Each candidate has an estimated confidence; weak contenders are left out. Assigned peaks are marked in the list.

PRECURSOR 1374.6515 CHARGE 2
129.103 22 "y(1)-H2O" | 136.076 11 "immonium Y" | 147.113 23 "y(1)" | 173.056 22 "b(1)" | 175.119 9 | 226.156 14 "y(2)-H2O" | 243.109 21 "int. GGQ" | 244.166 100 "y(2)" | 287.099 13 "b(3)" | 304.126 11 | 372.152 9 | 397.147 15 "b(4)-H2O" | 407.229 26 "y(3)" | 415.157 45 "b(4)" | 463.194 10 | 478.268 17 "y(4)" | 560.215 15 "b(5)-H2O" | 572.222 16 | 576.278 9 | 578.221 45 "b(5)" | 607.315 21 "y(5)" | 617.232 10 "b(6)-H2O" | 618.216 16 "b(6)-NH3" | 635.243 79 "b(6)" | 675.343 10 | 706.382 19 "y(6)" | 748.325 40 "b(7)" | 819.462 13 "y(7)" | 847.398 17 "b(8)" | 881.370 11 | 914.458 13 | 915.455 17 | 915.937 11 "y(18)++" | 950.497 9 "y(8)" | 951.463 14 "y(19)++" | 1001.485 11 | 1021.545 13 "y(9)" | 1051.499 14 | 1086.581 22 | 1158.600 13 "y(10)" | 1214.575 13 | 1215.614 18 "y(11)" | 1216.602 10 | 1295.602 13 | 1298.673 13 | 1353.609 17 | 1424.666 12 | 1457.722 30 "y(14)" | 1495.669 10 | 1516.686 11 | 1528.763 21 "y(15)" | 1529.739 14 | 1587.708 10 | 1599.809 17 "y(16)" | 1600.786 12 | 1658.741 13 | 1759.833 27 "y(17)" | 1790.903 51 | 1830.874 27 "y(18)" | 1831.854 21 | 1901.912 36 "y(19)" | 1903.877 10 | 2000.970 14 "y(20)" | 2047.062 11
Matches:
#1 (+43.01)-EGGQYGLVAAC(+57.02)AAGGQGHAMIVEAYPK: 99%
Mods: carbamylation on the N-terminus and carbamidomethylation on C11
Precursor error: +3.2 ppm
Intensity explained: 68%
Bond coverage: 23 of 26
Protein: Trifunctional enzyme subunit beta, mitochondrial (HADHB, P55084)
Position in protein: 448-474
Protein's organism: Homo sapiens
Observed mass: 2747.288 Da
Stretches of unproven order: G14-Q16

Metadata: Organism(s): Homo sapiens. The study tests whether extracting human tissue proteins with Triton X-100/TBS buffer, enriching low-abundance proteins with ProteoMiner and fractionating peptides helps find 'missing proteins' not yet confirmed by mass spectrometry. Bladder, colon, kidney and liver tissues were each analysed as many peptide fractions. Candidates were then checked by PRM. Recorded for this sample: material: liver tissue; method: LC-MS/MS, Q Exactive HF. The protein sample was treated with trypsin for digestion. Dissociation method: HCD.